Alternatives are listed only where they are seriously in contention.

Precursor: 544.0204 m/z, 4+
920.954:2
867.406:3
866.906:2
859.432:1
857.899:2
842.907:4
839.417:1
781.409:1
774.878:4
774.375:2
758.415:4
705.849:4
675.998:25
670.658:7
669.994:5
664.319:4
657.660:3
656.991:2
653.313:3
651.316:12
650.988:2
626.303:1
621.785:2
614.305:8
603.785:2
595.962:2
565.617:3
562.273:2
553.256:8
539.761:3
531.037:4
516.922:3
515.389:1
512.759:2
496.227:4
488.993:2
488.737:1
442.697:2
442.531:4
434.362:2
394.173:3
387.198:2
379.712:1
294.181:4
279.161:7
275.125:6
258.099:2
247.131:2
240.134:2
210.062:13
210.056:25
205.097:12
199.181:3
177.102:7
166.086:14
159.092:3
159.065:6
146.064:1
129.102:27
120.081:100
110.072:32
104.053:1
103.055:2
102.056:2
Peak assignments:
166.086,y1
294.181,y2
653.313,y5
781.409,y6
512.759,y8^2
705.849,y12^2
774.375,y13^2
842.907,y14^2
562.273,y14^3
920.954,y16^2
614.305,y16^3
656.991,y17^3
675.998,y18^3
205.097,b2
626.303,b6
603.785,b12^2
669.994,b18^3
866.906,b16-H2O^2
867.406,b16-NH3^2
177.102,a2
539.761,prec-NH3^4
247.131,internal HH-CO
275.125,internal HH
102.056,imm. E
110.072,imm. H
120.081,imm. F
159.092,imm. W
Plausible peptides: {"FGQGVHHGLSEGWKETEKF": 0.99}
PTMs: none; Molecular formula: C99H141N27O29; Calculated mass: 2172.0389 Da; Precursor mass error: +6.3 ppm; Bonds covered: 12 of 18; Source protein: Suprabasin (SBSN, Q6UWP8); Observed mass: 2172.052 Da; Order taken from the database: G4-V5, G8-E11, E15-E17

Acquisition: Sample origin: Homo sapiens. How were the ions fragmented? By HCD.